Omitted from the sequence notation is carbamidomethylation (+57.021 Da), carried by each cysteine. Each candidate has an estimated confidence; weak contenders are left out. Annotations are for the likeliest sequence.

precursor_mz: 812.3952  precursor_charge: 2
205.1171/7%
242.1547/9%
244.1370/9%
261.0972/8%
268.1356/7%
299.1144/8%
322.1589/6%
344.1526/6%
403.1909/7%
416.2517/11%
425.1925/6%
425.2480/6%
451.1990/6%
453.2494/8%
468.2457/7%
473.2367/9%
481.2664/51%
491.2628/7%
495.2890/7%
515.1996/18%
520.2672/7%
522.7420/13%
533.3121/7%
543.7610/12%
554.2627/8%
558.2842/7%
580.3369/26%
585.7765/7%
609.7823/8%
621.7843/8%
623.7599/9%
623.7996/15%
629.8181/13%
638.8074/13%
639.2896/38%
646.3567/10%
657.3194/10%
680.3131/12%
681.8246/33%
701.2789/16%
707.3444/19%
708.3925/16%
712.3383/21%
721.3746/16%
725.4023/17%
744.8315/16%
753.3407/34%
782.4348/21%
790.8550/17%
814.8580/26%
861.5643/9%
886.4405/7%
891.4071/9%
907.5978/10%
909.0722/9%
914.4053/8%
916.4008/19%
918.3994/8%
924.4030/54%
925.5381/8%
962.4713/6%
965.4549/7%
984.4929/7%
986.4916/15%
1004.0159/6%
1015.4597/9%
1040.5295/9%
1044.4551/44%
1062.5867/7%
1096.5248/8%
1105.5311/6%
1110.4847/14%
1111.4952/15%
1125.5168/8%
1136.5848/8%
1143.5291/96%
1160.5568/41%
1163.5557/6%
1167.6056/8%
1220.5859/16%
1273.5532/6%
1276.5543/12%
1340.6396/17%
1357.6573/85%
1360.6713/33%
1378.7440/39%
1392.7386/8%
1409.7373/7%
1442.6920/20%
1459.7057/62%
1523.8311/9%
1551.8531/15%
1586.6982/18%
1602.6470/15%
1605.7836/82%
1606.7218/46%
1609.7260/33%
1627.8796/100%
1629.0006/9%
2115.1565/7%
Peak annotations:
m/z 481.27: y3 +K[hydroxyisobutyryl]TF
m/z 580.34: y4 +V
m/z 708.39: y5 +Q
m/z 639.29: b5
m/z 753.34: b6 +N
m/z 916.40: b7 +Y
m/z 1044.46: b8 +Q
m/z 522.74: b8^2+
m/z 1143.53: b9 +V
m/z 1357.66: b10 +K[hydroxyisobutyryl]
m/z 1125.52: b9-H2O
m/z 1340.64: b10-NH3
Matches:
* EHCIVNYQVK[hydroxyisobutyryl]TF (prob. 90%)
Modified residues: hydroxyisobutyrylation on K10 | Calculated mass: 1622.7763 Da | Mass error: -0.3 ppm | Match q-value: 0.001 | Source protein: Carboxymethylenebutenolidase homolog (Cmbl, Q8R1G2) | Residues: 196-207 | Protein's organism: Mus musculus | Measured neutral mass: 1622.776 Da | Specificity: one end was not made by the enzyme | Residues the ladder does not order: E1-V5, T11-F12

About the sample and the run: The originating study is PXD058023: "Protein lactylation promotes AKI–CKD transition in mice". In terms of species, the sample is from Mus musculus. The sample: material: kidney. The peptides result from digestion with trypsin. The peptides were measured on timsTOF Pro. Peaks come from MaxQuant's processed lists, in which most multiply charged fragments are given as 1+.